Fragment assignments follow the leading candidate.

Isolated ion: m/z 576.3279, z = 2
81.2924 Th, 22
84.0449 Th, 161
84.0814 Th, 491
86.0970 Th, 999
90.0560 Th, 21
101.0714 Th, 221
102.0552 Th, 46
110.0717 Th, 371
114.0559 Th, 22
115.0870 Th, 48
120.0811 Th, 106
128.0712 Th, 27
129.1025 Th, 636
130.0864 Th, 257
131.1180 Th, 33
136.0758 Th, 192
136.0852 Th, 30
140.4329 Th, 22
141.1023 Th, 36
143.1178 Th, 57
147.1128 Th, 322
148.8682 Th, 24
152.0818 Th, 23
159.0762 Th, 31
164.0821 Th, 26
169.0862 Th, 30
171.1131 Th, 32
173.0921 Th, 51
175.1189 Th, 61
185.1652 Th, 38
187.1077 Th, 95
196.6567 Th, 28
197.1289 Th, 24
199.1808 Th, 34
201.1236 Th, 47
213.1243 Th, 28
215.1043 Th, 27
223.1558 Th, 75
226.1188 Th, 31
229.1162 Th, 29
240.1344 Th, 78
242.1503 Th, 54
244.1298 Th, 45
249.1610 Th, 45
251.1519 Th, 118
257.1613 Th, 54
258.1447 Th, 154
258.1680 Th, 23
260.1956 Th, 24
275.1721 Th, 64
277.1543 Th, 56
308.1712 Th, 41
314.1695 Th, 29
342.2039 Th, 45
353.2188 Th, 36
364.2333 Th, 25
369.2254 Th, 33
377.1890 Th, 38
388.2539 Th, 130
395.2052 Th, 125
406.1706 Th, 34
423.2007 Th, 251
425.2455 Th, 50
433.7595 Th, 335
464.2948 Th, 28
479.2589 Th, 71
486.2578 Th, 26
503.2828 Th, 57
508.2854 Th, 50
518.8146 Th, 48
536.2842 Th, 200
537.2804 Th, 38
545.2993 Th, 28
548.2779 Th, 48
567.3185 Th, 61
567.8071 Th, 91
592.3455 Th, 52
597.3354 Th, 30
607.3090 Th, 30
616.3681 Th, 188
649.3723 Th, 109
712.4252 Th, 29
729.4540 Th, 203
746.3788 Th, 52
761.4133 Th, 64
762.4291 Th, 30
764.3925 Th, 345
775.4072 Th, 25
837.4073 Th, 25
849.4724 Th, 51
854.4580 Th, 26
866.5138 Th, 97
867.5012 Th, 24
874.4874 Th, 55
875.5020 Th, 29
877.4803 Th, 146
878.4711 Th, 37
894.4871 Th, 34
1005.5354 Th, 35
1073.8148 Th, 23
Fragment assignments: 147.1128 is y1; 275.1721 is y2; 388.2539 is y3; 258.1447 is b2; 764.3925 is b6; 877.4803 is b7; 1005.5354 is b8; 129.1025 is y1-18; 130.0864 is y1-17; 257.1613 is y2-18; 240.1344 is b2-18; 746.3788 is b6-18; 567.3185 is p-18^2+; 567.8071 is p-17^2+; 84.0449 is E-18 immonium; 84.0814 is K-17 immonium; 86.0970 is L/I immonium; 101.0714 is Q immonium; 102.0552 is E immonium; 136.0758 is Y immonium
Possible identities:
1. KESQYKLQK (90%)
PTMs: none | Elemental formula: C51H86N14O16 | Calculated monoisotopic mass: 1150.6346 Da | Precursor error: +5.7 ppm | Matched intensity: 49% | Organism: Anaerostipes caccae

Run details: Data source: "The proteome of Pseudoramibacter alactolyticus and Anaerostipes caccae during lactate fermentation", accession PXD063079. The study's record names Anaerostipes caccae and Pseudoramibacter alactolyticus. Protease used: trypsin. Note that the data were acquired on Q Exactive with HCD fragmentation.